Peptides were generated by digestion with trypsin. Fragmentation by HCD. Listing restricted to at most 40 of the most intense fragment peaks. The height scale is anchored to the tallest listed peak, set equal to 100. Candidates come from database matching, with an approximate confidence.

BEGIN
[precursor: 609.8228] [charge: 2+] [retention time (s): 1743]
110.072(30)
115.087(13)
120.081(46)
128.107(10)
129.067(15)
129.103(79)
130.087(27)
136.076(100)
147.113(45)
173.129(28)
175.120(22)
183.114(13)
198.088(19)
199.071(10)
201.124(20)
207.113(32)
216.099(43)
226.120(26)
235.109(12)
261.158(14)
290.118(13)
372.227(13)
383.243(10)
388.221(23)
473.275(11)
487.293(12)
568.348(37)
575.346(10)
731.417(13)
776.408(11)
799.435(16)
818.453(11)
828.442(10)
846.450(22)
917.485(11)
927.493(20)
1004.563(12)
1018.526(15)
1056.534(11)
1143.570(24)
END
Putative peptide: VTTGEMLVGPSK (confidence 50%); else VTTGEMIVGPSK (confidence 50%)
Fragment annotation, taking the likeliest candidate: [(129.103, "y1-H2O"), (130.087, "y1-NH3"), (147.113, "y1"), (173.129, "a2"), (183.114, "b2-H2O"), (201.124, "b2"), (388.221, "y4"), (487.293, "y5"), (731.417, "y7"), (917.485, "y9"), (1018.526, "y10")]